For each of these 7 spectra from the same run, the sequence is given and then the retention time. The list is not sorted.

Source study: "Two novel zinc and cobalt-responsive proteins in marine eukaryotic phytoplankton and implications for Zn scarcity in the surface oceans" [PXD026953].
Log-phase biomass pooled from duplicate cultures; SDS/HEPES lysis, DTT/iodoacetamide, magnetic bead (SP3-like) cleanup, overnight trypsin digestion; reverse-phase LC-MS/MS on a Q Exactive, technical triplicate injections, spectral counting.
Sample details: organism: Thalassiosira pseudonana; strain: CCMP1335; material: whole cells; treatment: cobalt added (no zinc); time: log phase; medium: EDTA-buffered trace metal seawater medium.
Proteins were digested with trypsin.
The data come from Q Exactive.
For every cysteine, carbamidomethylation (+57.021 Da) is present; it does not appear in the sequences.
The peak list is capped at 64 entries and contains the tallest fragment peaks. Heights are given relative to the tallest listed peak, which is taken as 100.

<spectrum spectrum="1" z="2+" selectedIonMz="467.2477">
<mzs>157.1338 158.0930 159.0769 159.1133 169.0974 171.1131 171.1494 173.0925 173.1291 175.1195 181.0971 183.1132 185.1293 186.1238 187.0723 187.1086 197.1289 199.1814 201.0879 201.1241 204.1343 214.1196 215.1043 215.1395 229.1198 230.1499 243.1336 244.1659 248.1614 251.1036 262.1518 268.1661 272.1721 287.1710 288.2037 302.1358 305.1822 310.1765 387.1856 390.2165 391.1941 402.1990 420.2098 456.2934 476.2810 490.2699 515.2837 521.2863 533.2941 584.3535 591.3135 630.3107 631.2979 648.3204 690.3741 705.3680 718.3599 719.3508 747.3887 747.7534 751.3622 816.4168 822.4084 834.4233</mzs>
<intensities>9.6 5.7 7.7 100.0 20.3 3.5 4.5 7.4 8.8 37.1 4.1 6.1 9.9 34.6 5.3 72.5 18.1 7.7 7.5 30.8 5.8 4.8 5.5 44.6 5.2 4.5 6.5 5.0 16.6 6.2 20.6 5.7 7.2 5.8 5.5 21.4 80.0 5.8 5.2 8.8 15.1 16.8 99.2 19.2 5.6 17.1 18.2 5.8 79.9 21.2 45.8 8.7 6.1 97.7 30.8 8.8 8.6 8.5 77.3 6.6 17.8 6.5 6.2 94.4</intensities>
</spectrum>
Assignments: y2 +TK at 248.16, y3 +G at 305.18, y4 +D at 420.21, y5 +I at 533.29, y6 +D at 648.32, y7 +V at 747.39, y8 +S at 834.42, b2 +VS at 187.11, y2-H2O at 230.15, y3-H2O at 287.17, y4-H2O at 402.20, y5-H2O at 515.28, y6-H2O at 630.31, y6-NH3 at 631.30, y8-H2O at 816.42, b2-H2O at 169.10, b3-H2O at 268.17, a2 at 159.11, int(GT) at 159.08, int(DI-CO) at 201.12, int(VD) at 215.10, int(DI) at 229.12, int(SVD) at 302.14, int(IDGT) at 387.19
Suggested sequence: VSVDIDGTK - 99%
RT: 39.4 min

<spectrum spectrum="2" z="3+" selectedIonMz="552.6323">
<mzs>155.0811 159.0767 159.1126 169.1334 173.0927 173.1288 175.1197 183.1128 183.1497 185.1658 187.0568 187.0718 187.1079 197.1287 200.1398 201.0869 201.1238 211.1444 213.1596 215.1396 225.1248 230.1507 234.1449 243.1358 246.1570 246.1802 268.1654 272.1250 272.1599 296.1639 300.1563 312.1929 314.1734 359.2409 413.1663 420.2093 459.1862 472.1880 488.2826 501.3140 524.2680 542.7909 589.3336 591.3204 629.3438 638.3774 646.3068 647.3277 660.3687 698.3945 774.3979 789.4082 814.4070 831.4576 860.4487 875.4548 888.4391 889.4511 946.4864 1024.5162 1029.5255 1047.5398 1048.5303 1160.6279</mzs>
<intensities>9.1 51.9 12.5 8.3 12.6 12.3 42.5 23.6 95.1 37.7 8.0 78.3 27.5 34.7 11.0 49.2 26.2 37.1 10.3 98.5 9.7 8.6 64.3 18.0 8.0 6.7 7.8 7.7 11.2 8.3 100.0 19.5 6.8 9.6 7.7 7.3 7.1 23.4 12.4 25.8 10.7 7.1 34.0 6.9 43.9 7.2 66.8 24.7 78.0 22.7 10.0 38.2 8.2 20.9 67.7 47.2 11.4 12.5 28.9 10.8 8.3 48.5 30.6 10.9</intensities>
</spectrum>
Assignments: y2 +SK at 234.14, y4 +AD at 420.21, y6 +PE at 646.31, y7 +K at 774.40, y8 +T at 875.45, y9 +A at 946.49, y10 +T at 1047.54, y10(2+) at 524.27, y11 +I at 1160.63, y12(2+) +P at 629.34, b2 +GE at 187.07, b3 +I at 300.16, y10-H2O at 1029.53, a2 at 159.08, a3 at 272.16, int(PIT) at 312.19, int(PEAD) at 413.17
Suggested sequence: GEIVPITATKPEADSK - 99%
RT: 52.2 min

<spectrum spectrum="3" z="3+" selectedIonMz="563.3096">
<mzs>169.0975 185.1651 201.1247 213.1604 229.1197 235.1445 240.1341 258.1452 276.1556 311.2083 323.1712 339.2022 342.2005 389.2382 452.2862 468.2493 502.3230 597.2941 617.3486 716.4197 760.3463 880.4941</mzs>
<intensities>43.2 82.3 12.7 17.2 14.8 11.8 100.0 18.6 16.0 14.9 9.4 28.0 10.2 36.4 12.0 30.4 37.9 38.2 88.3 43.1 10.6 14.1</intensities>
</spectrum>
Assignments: y2 +EK at 276.16, y3 +I at 389.24, y4 +I at 502.32, y5 +D at 617.35, y6 +V at 716.42, b2 +VL at 213.16, b5 +PAA at 452.29, y2-H2O at 258.15, a2 at 185.17, int(PA) at 169.10, int(VE-CO) at 201.12, int(VE) at 229.12, int(PAA) at 240.13, int(PAAV) at 339.20, int(DII) at 342.20
Suggested sequence: VLPAAVEEYVDIIEK - 99%
RT: 140.3 min

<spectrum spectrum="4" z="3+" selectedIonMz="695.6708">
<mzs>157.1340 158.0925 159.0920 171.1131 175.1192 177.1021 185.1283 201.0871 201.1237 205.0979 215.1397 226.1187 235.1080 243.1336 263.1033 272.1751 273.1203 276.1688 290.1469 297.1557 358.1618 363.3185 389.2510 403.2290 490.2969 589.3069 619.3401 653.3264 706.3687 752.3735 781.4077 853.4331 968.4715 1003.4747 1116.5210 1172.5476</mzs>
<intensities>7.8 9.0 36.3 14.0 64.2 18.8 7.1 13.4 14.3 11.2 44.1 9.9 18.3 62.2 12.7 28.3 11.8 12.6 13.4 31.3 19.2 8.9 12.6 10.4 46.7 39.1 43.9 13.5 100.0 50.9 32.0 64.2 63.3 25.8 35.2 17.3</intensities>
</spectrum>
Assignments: y1 +R at 175.12, y2 +T at 276.17, y3 +L at 389.25, y4 +T at 490.30, y5 +E at 619.34, y6 +S at 706.37, y7 +F at 853.43, y8 +D at 968.47, y10 +GF at 1172.55, b2 +LE at 243.13, y1-NH3 at 158.09, a2 at 215.14, int(LA-CO) at 157.13, int(GF-CO) at 177.10, int(LA) at 185.13, int(AE) at 201.09, int(GF) at 205.10, int(FS) at 235.11, int(FD) at 263.10, int(IED) at 358.16
Suggested sequence: LEIEDLAEGFDFSETLTR - 99%
RT: 142.2 min

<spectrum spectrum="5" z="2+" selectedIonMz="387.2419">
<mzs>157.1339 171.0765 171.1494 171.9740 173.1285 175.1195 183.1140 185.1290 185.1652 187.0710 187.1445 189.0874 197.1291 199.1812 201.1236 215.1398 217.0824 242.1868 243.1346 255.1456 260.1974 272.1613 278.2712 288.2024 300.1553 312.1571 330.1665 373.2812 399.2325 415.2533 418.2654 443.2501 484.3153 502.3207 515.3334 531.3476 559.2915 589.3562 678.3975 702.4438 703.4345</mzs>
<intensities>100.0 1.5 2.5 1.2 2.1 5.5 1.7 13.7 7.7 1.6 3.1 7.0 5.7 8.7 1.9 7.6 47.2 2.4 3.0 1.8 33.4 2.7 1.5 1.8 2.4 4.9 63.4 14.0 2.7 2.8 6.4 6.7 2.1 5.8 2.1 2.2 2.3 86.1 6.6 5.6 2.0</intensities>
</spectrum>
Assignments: y2 +IK at 260.20, y3 +L at 373.28, y4 +E at 502.32, y5 +S at 589.36, y6 +I at 702.44, b2 +AI at 185.13, b3 +S at 272.16, y2-H2O at 242.19, y4-H2O at 484.32, a2 at 157.13, int(IS-CO) at 173.13, int(IS-H2O) at 183.11, int(SE-CO) at 189.09, int(IS) at 201.12, int(EL-CO) at 215.14, int(SE) at 217.08, int(EL) at 243.13, int(ISE-H2O) at 312.16, int(ISE) at 330.17, int(ISEL) at 443.25
Suggested sequence: AISELIK - 95%
RT: 56.3 min

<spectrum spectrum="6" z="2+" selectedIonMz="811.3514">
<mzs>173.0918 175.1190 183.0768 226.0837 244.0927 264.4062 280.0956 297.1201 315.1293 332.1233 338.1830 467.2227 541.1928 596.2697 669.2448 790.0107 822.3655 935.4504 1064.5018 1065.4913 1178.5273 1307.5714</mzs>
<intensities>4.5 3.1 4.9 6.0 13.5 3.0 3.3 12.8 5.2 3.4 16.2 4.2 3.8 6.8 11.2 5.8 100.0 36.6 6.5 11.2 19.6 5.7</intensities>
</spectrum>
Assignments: y1 +R at 175.12, y2 +Y at 338.18, y3 +E at 467.22, y4 +E at 596.27, y6 +PE at 822.37, y7 +L at 935.45, y8 +E at 1064.50, y9 +N at 1178.53, y10 +E at 1307.57, b3 +EAN at 315.13, b2-H2O at 183.08, b3-H2O at 297.12, b5-NH3 at 541.19, b6-H2O at 669.24, a2 at 173.09, int(NE-H2O) at 226.08, int(NE) at 244.09
Suggested sequence: EANENELPEEEYR - 98%
RT: 50.4 min

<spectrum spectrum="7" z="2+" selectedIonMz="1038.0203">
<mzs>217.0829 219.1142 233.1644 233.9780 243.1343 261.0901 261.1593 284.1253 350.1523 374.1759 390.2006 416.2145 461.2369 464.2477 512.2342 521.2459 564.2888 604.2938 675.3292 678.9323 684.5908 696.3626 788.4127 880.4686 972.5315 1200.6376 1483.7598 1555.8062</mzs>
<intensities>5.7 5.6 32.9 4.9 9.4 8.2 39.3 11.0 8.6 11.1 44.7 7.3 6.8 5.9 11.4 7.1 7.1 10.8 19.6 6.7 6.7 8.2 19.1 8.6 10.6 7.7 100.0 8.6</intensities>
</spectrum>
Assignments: y5 at 604.29, y6 +A at 675.33, y7 +I at 788.41, y9 +AL at 972.53, y11 +LD at 1200.64, y14 +PAD at 1483.76, b2 +FL at 261.16, b3 +E at 390.20, b4 +M at 521.25, a2 at 233.16, int(LE) at 243.13, int(EM) at 261.09, int(PAD) at 284.13, int(LEM) at 374.18, int(PADLD) at 512.23
Suggested sequence: FLEMAPADLDALIAAEEQK - 99%
RT: 139.3 min